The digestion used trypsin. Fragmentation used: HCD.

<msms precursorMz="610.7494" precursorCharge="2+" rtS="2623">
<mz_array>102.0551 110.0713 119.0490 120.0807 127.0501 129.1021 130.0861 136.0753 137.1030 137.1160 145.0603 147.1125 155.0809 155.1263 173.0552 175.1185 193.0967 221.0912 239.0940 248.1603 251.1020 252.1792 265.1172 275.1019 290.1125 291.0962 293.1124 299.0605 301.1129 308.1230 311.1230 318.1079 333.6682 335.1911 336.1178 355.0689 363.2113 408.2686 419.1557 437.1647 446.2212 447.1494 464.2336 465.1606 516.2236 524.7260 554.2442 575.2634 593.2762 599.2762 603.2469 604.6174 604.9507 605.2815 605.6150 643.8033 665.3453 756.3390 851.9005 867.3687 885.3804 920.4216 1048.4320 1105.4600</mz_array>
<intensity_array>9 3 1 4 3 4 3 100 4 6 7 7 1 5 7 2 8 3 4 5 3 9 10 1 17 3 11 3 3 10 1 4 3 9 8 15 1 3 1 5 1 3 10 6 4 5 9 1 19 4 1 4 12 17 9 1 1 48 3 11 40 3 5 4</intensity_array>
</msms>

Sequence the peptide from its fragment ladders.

Precursor (2+) at m/z 610.7494: neutral mass 1219.484 Da.

y ladder, starting at 19.018 for water plus a proton, read from the C-terminus:
y1 147.1125: +128.0947 = K
y2 248.1603: +101.0478 = T
y3 335.1911: +87.0308 = S
y4 464.2336: +129.0425 = E
y5 593.2762: +129.0426 = E
y6 756.3390: +163.0628 = Y
y7 885.3804: +129.0414 = E
y9 1105.4600: +220.0796 = tentatively G + Y, order unknown
Last y ion to MH+: 115.03 = a mass that would fit D

b series, N-terminal end first, starting from the mass of a proton (1.007):
b2 173.0552: +172.0479 = tentatively D + G, order unknown
b3 336.1178: +163.0626 = Y
b4 465.1606: +129.0428 = E

From b 173.0552, y 1105.4600 and the neutral mass: 57.02 = G

Putting the steps together: [gap 115.03]GYEYEESTK. This is not a full sequence.

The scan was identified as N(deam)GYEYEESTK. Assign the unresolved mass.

115.03 = N(deam) (calculated 115.027)
Its calculated mass is 1219.488 Da, and the precursor gives 1219.484.

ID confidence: 99%
Ion assignments:
136.0753,imm(Y)
756.3390,y6
885.3804,y7
593.2762,y5
293.1124,int YE
867.3687,y7-H2O
308.1230,a3
464.2336,y4
265.1172,int YE-CO
335.1911,y3
102.0551,imm(E)
336.1178,b3
193.0967,int GY-CO
173.0552,b2
147.1125,y1
145.0603,a2
465.1606,b4
524.7260,y8++
437.1647,a4
248.1603,y2
318.1079,b3-H2O
129.1021,y1-H2O
1105.4600,y9
447.1494,b4-H2O
130.0861,y1-NH3
221.0912,int GY
446.2212,y4-H2O
275.1019,int YE-H2O
575.2634,y5-H2O